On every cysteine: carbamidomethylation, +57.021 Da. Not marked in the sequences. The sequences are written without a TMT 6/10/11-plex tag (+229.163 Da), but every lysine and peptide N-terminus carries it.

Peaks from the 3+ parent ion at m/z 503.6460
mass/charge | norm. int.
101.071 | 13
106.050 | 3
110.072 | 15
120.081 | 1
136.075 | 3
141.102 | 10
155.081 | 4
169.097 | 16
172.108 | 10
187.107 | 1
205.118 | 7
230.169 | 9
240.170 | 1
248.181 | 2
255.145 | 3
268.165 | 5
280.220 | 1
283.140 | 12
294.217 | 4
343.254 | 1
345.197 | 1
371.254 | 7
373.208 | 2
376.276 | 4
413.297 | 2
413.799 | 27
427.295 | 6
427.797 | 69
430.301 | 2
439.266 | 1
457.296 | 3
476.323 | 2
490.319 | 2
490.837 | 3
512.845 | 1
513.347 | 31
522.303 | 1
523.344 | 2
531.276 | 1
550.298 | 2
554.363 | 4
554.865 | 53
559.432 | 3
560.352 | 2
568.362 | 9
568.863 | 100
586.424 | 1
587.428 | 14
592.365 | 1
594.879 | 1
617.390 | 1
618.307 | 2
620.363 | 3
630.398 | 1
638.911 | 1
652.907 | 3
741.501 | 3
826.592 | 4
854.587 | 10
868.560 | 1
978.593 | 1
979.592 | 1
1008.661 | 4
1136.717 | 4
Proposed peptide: KPGLPGQPAVS [almost certain, 99%]
PTMs: only the fixed ones | Formula: C63[13C]8H119N15[15N]2O18 | Calculated monoisotopic mass: 1507.9128 Da | Precursor mass error: +2.2 ppm | Matched intensity: 60% | Bonds covered: 9 of 10 | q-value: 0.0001 | Protein: Serine--tRNA ligase, mitochondrial (SARS2, Q9NP81) | Residues: 508-518 | Observed mass: 1507.916 Da
Annotation:
immonium Q 101.07
y1+ 106.05
internal PA-CO 141.10
internal PG 155.08
internal PA 169.10
y2-H2O+ 187.11
y2+ 205.12
cleaved tag 230.17
internal PGL 268.17
internal PGQ 283.14
b1++ 294.22
b3++ 371.25
y4+ 373.21
b4++ 427.80
b5++ 476.32
internal PGLPGQ 550.30
a1+ 559.43
b7-NH3++ 560.35
b7++ 568.86
b1+ 587.43
b8++ 617.39
b9++ 652.91
b3+ 741.50
a4+ 826.59
b4+ 854.59
b6+ 1008.66
b7+ 1136.72

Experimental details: The sample was taken from Homo sapiens. Experimental condition: strain: A549; material: cells; time: 3 days after transfection; medium: DMEM with 10% fetal calf serum; mixed conditions: siControl and siKMT9alpha knock-down, 4 replicates each. The enzyme used for digestion was trypsin. The instrument was Q Exactive, and the fragmentation method was HCD.